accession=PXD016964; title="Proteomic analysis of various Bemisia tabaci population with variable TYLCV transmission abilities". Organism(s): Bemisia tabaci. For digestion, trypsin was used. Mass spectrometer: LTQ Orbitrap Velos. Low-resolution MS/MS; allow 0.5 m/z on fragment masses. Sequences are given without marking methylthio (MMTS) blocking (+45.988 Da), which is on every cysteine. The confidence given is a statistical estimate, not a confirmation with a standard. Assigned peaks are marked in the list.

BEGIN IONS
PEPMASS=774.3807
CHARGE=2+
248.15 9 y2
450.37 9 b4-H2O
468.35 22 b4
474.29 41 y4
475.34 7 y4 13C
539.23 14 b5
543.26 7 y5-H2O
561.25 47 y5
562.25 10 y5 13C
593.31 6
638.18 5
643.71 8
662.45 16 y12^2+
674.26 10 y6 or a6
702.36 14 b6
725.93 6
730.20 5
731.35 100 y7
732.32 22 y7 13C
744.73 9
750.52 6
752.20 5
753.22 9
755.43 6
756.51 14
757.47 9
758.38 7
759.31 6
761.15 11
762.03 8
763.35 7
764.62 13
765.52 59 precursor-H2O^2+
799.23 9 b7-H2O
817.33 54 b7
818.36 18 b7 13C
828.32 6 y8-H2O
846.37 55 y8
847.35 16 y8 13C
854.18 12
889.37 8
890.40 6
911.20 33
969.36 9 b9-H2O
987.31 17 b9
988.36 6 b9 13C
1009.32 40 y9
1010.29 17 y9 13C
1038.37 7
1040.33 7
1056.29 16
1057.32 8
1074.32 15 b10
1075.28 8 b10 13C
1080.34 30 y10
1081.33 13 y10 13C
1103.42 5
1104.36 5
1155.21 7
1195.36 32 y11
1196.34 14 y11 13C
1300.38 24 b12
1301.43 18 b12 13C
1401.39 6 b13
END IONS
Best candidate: (pyro)-QLKDAYDGLSPETK - 99%
Molecular formula: C68H106N16O25; Monoisotopic mass: 1546.7515 Da; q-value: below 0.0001; From protein: Uncharacterized protein (BEMITA_LOCUS3668, A0A9P0A4H1); Residues: 54-67